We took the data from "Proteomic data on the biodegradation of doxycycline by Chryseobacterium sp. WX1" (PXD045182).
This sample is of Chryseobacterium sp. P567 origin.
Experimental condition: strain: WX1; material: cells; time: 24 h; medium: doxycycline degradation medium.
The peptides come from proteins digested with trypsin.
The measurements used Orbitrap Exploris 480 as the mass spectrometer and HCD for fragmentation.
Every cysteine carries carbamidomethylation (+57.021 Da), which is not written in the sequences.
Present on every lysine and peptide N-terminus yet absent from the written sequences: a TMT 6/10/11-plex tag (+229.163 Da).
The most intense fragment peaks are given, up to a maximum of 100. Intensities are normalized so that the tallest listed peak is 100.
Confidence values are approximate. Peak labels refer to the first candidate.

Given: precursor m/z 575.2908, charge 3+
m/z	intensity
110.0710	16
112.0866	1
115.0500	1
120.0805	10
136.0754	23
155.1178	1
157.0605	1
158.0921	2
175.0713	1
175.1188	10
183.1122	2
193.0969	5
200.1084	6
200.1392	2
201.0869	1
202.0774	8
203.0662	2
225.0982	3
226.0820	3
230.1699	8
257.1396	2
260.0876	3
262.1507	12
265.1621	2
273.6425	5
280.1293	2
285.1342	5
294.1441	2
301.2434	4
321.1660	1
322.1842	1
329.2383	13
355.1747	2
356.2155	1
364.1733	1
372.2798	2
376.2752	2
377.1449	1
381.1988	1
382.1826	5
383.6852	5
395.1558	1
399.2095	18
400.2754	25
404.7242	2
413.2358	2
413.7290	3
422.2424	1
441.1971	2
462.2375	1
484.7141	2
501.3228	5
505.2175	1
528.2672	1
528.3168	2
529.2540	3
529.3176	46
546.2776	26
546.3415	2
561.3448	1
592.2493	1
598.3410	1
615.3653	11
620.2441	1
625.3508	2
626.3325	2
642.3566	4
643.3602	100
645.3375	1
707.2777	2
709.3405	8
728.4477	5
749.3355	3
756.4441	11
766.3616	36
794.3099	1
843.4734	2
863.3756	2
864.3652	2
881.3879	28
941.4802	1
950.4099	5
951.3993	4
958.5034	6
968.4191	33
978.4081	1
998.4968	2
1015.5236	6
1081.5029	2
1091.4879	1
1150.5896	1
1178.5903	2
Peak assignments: b4 at 643.3602, b3 at 529.3176, y6 at 766.3616, y8 at 968.4191, y7 at 881.3879, y4 at 546.2776, b2 at 400.2754, Y immonium at 136.0754, y3 at 399.2095, H immonium at 110.0710, b1 at 329.2383, y2 at 262.1507, a4 at 615.3653, b5 at 756.4441, y1 at 175.1188, F immonium at 120.0805, whole tag at 230.1699, y5 at 709.3405, b8 at 1015.5236, y3 2+ at 200.1084, b7 at 958.5034, internal-FH at 285.1342, a5 at 728.4477, y3-NH3 at 382.1826, y8-H2O at 950.4099, y4 2+ at 273.6425, y6 2+ at 383.6852, a3 at 501.3228, a1 at 301.2434, y8-NH3 at 951.3993, y6-NH3 at 749.3355, internal-SDG at 260.0876, internal-HS at 225.0982, y4-NH3 at 529.2540, y7-NH3 at 864.3652, y7-H2O at 863.3756, y5 2+ at 355.1747, internal-SD at 203.0662, b6 at 843.4734, a2 at 372.2798, y8 2+ at 484.7141, b4-NH3 at 626.3325, y9 at 1081.5029, internal-FH-CO at 257.1396, y7 2+ at 441.1971, b9 at 1178.5903, y1-NH3 at 158.0921, b4-H2O at 625.3508, b8-NH3 at 998.4968, b7-NH3 at 941.4802, internal-AE at 201.0869, y3-H2O at 381.1988, a9 at 1150.5896, R-NH3 immonium at 112.0866, internal-GYFH at 505.2175, y4-H2O at 528.2672, internal-SD-CO at 175.0713
Peptide call: VAENLSDGYFHSR, 99%
PTMs: only the fixed ones | Monoisotopic mass: 1722.8528 Da | Precursor error: -1.3 ppm | Intensity explained: 89% | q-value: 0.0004 | Precursor neutral mass: 1722.851 Da